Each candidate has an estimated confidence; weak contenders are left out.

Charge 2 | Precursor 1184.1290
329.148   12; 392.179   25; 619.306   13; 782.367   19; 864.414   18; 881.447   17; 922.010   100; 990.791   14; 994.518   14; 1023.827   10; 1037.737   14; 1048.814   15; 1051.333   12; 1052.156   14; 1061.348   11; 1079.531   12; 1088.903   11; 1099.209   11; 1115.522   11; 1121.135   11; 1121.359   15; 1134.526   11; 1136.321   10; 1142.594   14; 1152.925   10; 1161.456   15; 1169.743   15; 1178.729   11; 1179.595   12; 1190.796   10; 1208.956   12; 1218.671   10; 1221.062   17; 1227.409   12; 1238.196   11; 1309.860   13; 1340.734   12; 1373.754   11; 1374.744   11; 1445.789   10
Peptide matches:
- DYLNLYVIPTLLEGLTELC(+57.02)K - 90%
Mods: carbamidomethylation on C19 | Formula: C109H175N23O33S | Calculated mass: 2366.2443 Da | Matched intensity: 18% | Bonds covered: 5 of 19 | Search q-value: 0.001 | Measured neutral mass: 2366.243 Da
Marked peaks:
392.179 → b3
619.306 → b5
782.367 → b6
864.414 → b7-NH3
881.447 → b7
994.518 → b8

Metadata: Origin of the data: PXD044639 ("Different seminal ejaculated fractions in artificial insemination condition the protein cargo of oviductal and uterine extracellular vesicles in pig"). Material from Sus scrofa domesticus was analysed. Conditions of this sample: strain: Large White x Landrace crossbred sows; time: day 6 after onset of estrus or insemination; method: Agilent 6550 Q-TOF, reversed-phase C18, positive ESI, auto MS/MS. Protein digestion was performed with trypsin. Fragmentation technique: CID.